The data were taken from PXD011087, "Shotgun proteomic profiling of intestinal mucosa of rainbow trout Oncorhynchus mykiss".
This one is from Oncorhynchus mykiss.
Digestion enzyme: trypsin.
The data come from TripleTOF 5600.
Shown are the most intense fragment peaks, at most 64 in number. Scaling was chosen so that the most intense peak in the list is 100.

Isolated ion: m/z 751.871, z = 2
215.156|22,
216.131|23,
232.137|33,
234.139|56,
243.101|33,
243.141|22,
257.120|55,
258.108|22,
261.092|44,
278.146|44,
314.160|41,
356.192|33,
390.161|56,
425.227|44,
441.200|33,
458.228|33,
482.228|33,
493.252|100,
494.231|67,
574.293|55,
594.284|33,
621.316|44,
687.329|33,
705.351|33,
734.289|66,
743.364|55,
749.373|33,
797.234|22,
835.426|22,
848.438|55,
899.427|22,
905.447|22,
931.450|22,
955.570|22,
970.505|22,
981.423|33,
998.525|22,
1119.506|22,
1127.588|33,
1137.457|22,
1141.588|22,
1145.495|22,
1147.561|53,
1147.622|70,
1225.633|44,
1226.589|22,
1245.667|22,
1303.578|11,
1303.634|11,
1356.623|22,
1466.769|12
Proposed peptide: GQAVHQQVTEFMK 99%
Mods: none
Monoisotopic mass: 1501.7347 Da
Cleavages seen: 8 of 12
Peak annotations: b5+ (493.252) | b3+ (257.120) | y9++ (574.293) | prec-NH3++ (743.364) | b8+ (848.438) | y9+ (1147.561) | y3+ (425.227) | b6+ (621.316) | b4+ (356.192) | QVTE internal (458.228) | b7+ (749.373) | b12+ (1356.623)